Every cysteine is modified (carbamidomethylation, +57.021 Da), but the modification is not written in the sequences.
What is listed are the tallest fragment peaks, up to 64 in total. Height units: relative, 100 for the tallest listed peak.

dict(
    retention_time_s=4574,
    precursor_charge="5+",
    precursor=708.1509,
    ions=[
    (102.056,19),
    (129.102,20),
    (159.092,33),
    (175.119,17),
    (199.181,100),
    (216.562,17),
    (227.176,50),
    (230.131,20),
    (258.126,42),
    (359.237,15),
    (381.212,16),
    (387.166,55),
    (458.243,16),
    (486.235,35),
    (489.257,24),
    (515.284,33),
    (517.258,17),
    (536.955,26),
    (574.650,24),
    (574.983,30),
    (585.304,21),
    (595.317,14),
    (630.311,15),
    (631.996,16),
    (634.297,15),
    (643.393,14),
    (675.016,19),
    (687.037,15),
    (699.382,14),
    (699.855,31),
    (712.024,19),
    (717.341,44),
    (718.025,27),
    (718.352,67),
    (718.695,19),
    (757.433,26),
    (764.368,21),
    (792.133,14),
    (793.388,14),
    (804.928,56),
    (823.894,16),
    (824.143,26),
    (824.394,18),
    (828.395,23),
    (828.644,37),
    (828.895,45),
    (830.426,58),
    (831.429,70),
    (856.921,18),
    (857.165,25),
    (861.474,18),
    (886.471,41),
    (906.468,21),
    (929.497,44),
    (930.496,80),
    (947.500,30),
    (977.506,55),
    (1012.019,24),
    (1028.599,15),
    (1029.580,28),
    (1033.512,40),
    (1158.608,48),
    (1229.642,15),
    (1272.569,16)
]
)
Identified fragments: y3 +FSK 381.212; y14^2+ 804.928; y14^3+ 536.955; y15^2+ +L 861.474; y15^3+ 574.650; y17^2+ +GD 947.500; y17^3+ 631.996; y18^2+ +E 1012.019; y18^3+ 675.016; y19^3+ +E 718.025; b2 +LL 227.176; b10 1272.569; y1-H2O 129.102; a2 199.181; E immonium 102.056; W immonium 159.092; y15^3+ 13C 574.983
Proposed sequence: LLEQWEKDDDIEEGDLPEHKRPSAPIDFSK
Estimated confidence: strong
Lower-ranked matches: none
Monoisotopic mass: 3535.7107 Da
Precursor mass error: +2.1 ppm
Bond coverage: 8 of 29
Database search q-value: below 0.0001
Organism: Mus musculus
Measured neutral mass: 3535.718 Da
Residues the ladder does not order: E3-D10, G14-D15, P17-D27, F28-K30

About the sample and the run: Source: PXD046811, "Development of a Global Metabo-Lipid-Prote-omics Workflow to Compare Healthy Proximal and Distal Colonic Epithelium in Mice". The sample material stems from Mus musculus. Recorded for this sample: genotype: wild type; health: healthy. The sample was digested using trypsin. Instrument: Q Exactive HF-X (fragmentation by HCD).